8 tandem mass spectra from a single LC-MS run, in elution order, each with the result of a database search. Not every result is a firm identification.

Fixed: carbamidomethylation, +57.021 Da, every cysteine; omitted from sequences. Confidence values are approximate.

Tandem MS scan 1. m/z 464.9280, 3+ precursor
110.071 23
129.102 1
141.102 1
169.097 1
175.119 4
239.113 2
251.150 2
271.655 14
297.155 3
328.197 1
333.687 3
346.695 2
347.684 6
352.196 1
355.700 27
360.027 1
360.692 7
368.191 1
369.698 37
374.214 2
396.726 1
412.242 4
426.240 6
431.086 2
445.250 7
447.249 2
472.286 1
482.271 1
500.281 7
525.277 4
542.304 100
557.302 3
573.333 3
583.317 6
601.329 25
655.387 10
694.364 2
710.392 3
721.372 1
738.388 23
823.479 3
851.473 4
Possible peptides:
1. RLTETHLPAQAR, 0.99
Explained intensity: 85%
Cleavages seen: 7 of 11
Annotated peaks: 542.304 = y5+; 369.698 = b6++; 601.329 = b5+; 738.388 = b6+; 110.071 = H immonium; 271.655 = y5++; 655.387 = y6+; 500.281 = b4+; 360.692 = b6-H2O++; 445.250 = y4+; 583.317 = b5-H2O+; 426.240 = b7++; 525.277 = y5-NH3+; 175.119 = y1+; 851.473 = b7+; 823.479 = a7+; 573.333 = a5+; 297.155 = int PAQ; 710.392 = a6+; 374.214 = y3+; 447.249 = y8++; 251.150 = int HL; 239.113 = int TH; 328.197 = y6++; 482.271 = b4-H2O+; 472.286 = a4+; 368.191 = int PAQA; 169.097 = int PA; 352.196 = int THL; 141.102 = int PA-CO; 396.726 = y7++

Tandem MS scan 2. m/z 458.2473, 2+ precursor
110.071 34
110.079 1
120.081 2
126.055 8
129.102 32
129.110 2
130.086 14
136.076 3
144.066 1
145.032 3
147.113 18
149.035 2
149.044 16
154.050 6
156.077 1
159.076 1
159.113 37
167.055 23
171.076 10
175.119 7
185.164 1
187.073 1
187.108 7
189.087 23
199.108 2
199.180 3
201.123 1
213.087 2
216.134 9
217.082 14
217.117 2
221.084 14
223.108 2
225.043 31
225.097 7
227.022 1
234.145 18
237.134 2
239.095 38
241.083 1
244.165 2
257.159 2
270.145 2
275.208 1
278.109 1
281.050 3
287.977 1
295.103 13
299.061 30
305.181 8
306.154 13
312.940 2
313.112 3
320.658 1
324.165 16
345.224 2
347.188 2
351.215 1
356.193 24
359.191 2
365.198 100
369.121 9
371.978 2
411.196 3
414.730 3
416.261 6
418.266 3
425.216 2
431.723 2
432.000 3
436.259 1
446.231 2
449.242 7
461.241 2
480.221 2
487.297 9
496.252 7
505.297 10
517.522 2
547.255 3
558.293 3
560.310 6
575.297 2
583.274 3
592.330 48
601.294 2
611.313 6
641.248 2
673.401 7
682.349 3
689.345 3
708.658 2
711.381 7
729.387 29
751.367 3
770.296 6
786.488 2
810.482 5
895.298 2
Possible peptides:
1. SVHSSLASK, 0.99
Explained intensity: 55%
Cleavages seen: 8 of 8
Annotated peaks: 365.198 = y7++; 592.330 = y6+; 159.113 = a2+; 110.071 = H immonium; 129.102 = y1-H2O+; 729.387 = y7+; 356.193 = y7-H2O++; 234.145 = y2+; 147.113 = y1+; 324.165 = b3+; 130.086 = y1-NH3+; 306.154 = b3-H2O+; 505.297 = y5+; 216.134 = y2-H2O+; 305.181 = y3+; 449.242 = precursor-H2O++; 225.097 = int HS; 187.108 = b2+; 711.381 = y7-H2O+; 611.313 = b6+; 682.349 = b7+; 414.730 = y8++; 411.196 = b4+; 418.266 = y4+; 751.367 = b8-H2O+; 480.221 = b5-H2O+; 425.216 = int HSSL; 359.191 = int SSLA; 575.297 = y6-NH3+; 237.134 = int VH; 217.117 = y2-NH3+; 201.123 = y4-NH3++; 159.076 = int AS

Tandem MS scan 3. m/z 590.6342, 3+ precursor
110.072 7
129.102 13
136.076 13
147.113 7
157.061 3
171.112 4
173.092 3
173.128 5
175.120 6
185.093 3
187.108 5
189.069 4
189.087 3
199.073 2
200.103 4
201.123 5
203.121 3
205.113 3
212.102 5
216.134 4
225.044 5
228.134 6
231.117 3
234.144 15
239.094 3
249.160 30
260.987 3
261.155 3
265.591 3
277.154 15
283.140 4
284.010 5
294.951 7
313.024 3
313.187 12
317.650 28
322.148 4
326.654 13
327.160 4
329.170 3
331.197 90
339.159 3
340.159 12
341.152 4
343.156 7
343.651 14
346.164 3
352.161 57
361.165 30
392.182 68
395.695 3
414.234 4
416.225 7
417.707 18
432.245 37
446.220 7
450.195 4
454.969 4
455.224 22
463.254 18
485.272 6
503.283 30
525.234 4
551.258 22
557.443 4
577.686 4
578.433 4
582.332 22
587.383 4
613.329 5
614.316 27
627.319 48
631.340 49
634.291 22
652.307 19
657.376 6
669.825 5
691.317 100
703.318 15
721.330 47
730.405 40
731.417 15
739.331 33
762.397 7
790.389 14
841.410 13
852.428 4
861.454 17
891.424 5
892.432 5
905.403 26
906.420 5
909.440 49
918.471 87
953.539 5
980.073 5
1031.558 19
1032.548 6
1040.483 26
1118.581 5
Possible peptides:
1. HTTPNTSLGMVQATPSK, 0.99
Explained intensity: 59%
Cleavages seen: 13 of 16
Annotated peaks: 331.197 = y3+; 918.471 = y9+; 909.440 = b9+; 631.340 = y6+; 721.330 = b7-H2O+; 730.405 = y7+; 432.245 = y4+; 739.331 = b7+; 503.283 = y5+; 361.165 = b7-H2O++; 317.650 = b6-H2O++; 614.316 = y6-NH3+; 1040.483 = b10+; 634.291 = b6-H2O+; 551.258 = b5+; 455.224 = b9++; 652.307 = b6+; 1031.558 = y10+; 417.707 = b8-H2O++; 861.454 = y8+; 234.144 = y2+; 326.654 = b6++; 129.102 = y1-H2O+; 340.159 = b3+; 313.187 = y3-H2O+; 110.072 = H immonium; 147.113 = y1+; 446.220 = b9-H2O++; 485.272 = y5-H2O+; 228.134 = int VQ; 201.123 = int SL; 892.432 = b9-H2O+ isotope; 891.424 = b9-H2O+; 212.102 = int PN; 613.329 = y6-H2O+; 1118.581 = y11+; 173.128 = int SL-CO; 669.825 = b13++; 852.428 = b8+; 322.148 = b3-H2O+; 200.103 = int QA; 189.069 = int GM; 414.234 = y4-H2O+; 216.134 = y2-H2O+; 171.112 = int LG; 231.117 = int MV; 173.092 = int AT; 203.121 = int MV-CO; 189.087 = int TS; 185.093 = int PS

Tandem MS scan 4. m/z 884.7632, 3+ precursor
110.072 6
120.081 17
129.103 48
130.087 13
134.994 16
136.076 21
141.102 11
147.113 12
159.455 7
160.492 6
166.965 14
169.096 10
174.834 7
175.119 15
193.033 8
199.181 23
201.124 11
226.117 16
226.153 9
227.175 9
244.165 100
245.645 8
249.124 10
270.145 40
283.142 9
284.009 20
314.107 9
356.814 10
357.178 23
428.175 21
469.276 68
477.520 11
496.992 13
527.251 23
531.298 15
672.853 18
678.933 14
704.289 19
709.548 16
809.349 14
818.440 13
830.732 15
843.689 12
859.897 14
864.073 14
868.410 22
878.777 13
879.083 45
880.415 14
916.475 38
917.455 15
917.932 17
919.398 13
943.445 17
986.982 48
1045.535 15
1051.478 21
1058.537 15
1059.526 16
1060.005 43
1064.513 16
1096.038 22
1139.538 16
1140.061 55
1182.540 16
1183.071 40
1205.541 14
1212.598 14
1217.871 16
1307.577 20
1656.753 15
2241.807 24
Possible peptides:
1. SSLSSAFHVFEDGNKENYGLPQPK with an M+1 precursor, 0.60
2. SSLSSAFHVFEDGN[+0.9840]KENYGLPQPK, 0.30
Deamidation and a 13C precursor both add about 1 Da.
Annotated peaks, assuming the first: 244.165 = y2+; 469.276 = y4+; 129.103 = y1-H2O+; 1060.005 = y18++; 270.145 = b3-H2O+; 916.475 = y8+; 357.178 = b4-H2O+; 868.410 = b16++; 136.076 = Y immonium; 1307.577 = b12+; 672.853 = y12++; 120.081 = F immonium; 1045.535 = y9+; 859.897 = b16-NH3++; 130.087 = y1-NH3+; 147.113 = y1+; 226.153 = y2-H2O+; 110.072 = H immonium

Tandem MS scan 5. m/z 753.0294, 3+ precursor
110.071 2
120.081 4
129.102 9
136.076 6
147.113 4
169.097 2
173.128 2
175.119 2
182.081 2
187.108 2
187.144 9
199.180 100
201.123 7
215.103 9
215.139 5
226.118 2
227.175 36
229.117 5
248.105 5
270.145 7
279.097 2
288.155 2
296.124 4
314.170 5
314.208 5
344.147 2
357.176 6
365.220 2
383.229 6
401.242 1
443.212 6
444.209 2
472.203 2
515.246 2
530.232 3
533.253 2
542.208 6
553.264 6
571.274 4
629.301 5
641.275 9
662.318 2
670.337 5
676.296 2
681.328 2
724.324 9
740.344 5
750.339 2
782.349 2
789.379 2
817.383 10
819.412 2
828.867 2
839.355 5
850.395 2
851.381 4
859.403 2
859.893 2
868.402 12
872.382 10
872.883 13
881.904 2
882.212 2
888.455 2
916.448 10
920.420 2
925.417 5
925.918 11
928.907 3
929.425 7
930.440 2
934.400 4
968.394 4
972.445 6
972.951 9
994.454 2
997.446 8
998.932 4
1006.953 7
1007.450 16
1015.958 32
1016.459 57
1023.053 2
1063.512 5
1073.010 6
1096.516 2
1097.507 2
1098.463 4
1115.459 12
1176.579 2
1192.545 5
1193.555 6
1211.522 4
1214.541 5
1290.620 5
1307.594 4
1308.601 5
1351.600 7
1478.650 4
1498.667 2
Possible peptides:
1. IISSLSSAFHVFEDGNKENY, 0.99
Explained intensity: 59%
Cleavages seen: 15 of 19
Annotated peaks: 199.180 = a2+; 1016.459 = y18++ isotope; 227.175 = b2+; 1015.958 = y18++; 1007.450 = y18-NH3++; 872.883 = y15++ isotope; 1115.459 = y9+; 872.382 = y15++; 724.324 = y6+; 972.951 = y17++ isotope; 1351.600 = y11+; 270.145 = int ISS-H2O; 201.123 = int IS; 1006.953 = y18-H2O++; 383.229 = b4-H2O+; 972.445 = y17++; 553.264 = y4+; 136.076 = Y immonium; 1214.541 = y10+; 839.355 = y7+; 1063.512 = y19-H2O++; 314.208 = b3+; 120.081 = F immonium; 296.124 = y2+; 968.394 = y8+; 1498.667 = y12+; 828.867 = y14++; 182.081 = y1+; 110.071 = H immonium; 173.128 = int IS-CO; 676.296 = y11++; 279.097 = y2-NH3+; 288.155 = int ISS; 920.420 = y16-NH3++; 401.242 = b4+

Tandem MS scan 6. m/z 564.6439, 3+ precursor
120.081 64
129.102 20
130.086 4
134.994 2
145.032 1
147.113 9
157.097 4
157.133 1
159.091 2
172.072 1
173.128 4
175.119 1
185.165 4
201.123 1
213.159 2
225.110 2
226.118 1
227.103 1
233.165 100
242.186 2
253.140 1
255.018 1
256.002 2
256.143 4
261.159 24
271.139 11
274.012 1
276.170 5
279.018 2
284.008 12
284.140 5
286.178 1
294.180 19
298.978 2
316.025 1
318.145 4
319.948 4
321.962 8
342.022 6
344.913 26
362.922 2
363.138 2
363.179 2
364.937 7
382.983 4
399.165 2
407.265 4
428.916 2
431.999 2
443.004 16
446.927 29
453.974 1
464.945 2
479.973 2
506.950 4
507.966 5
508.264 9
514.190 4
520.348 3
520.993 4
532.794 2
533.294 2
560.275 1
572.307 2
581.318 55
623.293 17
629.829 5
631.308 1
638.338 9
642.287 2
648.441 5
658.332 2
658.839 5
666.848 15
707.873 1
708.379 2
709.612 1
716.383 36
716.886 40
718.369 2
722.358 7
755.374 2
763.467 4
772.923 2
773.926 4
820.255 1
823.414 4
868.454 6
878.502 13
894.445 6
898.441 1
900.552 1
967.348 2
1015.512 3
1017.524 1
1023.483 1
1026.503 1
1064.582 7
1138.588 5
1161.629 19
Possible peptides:
1. FIVGNPWDDKLIFK, 0.99
Explained intensity: 67%
Cleavages seen: 13 of 13
Annotated peaks: 233.165 = a2+; 120.081 = F immonium; 581.318 = y9++; 716.886 = y12++ isotope; 716.383 = y12++; 261.159 = b2+; 129.102 = y1-H2O+; 294.180 = y2+; 1161.629 = y9+; 666.848 = y11++; 878.502 = y7+; 271.139 = int VGN; 147.113 = y1+; 638.338 = y10++; 1064.582 = y8+; 629.829 = y10-NH3++; 284.140 = int PW; 648.441 = y5+; 276.170 = y2-H2O+; 763.467 = y6+; 407.265 = y3+; 157.097 = int VG; 514.190 = int PWDD; 256.143 = int PW-CO; 130.086 = y1-NH3+; 185.165 = int IV-CO; 520.348 = y4+; 658.332 = y11-NH3++; 708.379 = y12-NH3++ isotope; 159.091 = W immonium; 772.923 = y13++; 213.159 = int IV; 755.374 = int PWDDKL; 533.294 = y8++ isotope; 399.165 = int PWD; 242.186 = int KL; 532.794 = y8++; 642.287 = int PWDDK; 572.307 = y9-H2O++; 707.873 = y12-NH3++; 172.072 = int GN

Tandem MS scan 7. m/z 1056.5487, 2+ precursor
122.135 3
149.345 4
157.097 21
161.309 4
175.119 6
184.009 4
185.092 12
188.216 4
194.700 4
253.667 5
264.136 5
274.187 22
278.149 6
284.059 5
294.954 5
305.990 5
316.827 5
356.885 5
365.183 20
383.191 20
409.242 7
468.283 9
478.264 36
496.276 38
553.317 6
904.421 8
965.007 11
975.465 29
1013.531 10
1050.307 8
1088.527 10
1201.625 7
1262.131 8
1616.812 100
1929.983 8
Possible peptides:
1. SPPTLPGNFLIAGSWANDVR, 0.90
Explained intensity: 74%
Cleavages seen: 8 of 19
Annotated peaks: 1616.812 = y15+; 496.276 = b5+; 478.264 = b5-H2O+; 975.465 = y9+; 274.187 = y2+; 157.097 = a2+; 383.191 = b4+; 365.183 = b4-H2O+; 185.092 = b2+; 468.283 = a5+; 904.421 = y8+; 409.242 = int PPTL; 1201.625 = y11+; 175.119 = y1+; 264.136 = b3-H2O+

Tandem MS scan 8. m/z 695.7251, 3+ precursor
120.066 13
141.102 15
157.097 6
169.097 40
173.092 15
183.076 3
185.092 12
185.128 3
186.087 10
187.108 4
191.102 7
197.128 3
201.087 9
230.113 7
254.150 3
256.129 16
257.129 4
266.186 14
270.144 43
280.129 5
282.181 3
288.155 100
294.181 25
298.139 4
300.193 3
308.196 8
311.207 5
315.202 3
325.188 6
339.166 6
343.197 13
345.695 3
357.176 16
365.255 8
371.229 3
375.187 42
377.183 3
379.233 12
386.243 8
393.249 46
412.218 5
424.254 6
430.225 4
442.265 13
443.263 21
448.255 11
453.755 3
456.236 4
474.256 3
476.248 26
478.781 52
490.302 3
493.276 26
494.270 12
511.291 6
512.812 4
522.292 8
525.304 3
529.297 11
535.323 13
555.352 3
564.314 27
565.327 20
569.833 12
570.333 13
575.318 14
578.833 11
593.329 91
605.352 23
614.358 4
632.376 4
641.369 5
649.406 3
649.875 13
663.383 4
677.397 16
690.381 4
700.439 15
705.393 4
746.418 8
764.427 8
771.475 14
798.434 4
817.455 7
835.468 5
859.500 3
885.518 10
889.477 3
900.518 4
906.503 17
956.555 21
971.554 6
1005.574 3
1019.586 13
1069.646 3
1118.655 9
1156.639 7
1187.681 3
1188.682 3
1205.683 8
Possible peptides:
1. EAPPVVPPLANAISAALVSPAT, 0.99
Explained intensity: 50%
Cleavages seen: 12 of 21
Annotated peaks: 288.155 = y3+; 593.329 = b6+; 393.249 = int PPVV; 270.144 = a3+; 375.187 = y4+; 564.314 = int PPLANA; 476.248 = b5-H2O+; 493.276 = int PPLAN; 294.181 = int PPV; 256.129 = int SPA; 357.176 = y4-H2O+; 173.092 = a2+; 575.318 = b6-H2O+; 343.197 = int AISA; 120.066 = y1+; 379.233 = int PPLA; 201.087 = b2+; 308.196 = int PPL; 1156.639 = b12+; 230.113 = int SAA; 191.102 = y2+; 971.554 = b10+; 280.129 = b3-H2O+; 900.518 = b9+; 798.434 = y9-H2O+; 690.381 = b7+; 298.139 = b3+; 300.193 = int LVS; 490.302 = int PPVVP; 183.076 = b2-H2O+; 377.183 = b4-H2O+; 371.229 = int ALVS; 282.181 = int PLA; 474.256 = y5+

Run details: Sample from Homo sapiens. Which fragmentation method? HCD.